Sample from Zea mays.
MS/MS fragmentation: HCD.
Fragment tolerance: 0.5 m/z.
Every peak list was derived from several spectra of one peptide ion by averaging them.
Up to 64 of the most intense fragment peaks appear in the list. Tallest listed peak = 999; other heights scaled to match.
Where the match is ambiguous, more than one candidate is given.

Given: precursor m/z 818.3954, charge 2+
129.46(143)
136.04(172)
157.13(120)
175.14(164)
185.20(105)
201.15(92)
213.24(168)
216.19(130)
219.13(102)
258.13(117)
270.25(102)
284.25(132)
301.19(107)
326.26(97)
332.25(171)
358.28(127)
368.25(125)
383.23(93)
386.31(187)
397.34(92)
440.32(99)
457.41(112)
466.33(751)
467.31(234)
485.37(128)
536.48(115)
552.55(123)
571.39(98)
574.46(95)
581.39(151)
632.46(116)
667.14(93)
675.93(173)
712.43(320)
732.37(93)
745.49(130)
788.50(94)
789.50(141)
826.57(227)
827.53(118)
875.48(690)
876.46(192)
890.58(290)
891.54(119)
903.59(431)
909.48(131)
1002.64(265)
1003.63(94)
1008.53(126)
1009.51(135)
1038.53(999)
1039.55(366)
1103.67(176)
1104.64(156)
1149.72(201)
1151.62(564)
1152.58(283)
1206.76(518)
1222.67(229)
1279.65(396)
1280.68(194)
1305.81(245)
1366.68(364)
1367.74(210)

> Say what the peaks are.
175.14 y1, 466.33 y4, 581.39 y5, 712.43 y6, 875.48 y7, 1038.53 y8, 1151.62 y9, 1222.67 y10, 1279.65 y11, 1366.68 y12, 157.13 b2, 270.25 b3, 485.37 b6, 386.31 a5, 457.41 a6, 136.04 imm(Y), 876.46 y7 isotope, 1039.55 y8 isotope, 1280.68 y11 isotope, 1367.74 y12 isotope

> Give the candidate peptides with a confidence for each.
VGLSGALYYMDGFSR (99%)

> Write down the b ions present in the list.
b2, b3 and b6.

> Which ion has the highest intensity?
Ion: y8. m/z: 1038.53. Corresponds to the last 8 residues (YYMDGFSR), charge 1+.

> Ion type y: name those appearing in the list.
y1, y4, y5, y6, y7, y8, y9, y10, y11 and y12.